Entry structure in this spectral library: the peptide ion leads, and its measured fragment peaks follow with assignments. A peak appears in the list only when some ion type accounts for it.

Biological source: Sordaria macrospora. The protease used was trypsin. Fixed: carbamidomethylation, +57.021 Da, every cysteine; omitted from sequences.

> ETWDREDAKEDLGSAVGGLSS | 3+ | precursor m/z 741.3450
159.091: 14 "imm W",
171.113: 14 "int. LG",
175.072: 42 "y2-H2O",
193.082: 100 "y2",
201.123: 18 "int. LS",
228.134: 10 "int. AVG",
258.144: 13 "int. KE",
315.166: 26 "int. DAK",
402.197: 10 "y5-H2O",
688.296: 16 "b5",
799.342: 10 "b6-H2O",
817.353: 24 "b6",
843.877: 13 "b15-NH3++",
914.353: 28 "b7-H2O",
932.374: 64 "b7",
985.393: 42 "b8-H2O",
1003.414: 83 "b8",
1131.498: 15 "b9",
1260.538: 12 "b10",
1357.550: 15 "b11-H2O",
1375.584: 14 "b11",
1488.639: 9 "b12",
1545.686: 8 "b13",
1614.697: 20 "b14-H2O",
1675.749: 16 "a15",
1685.742: 25 "b15-H2O",
1703.753: 29 "b15",
1898.845: 26 "b18-H2O"
Assignment confidence: 99%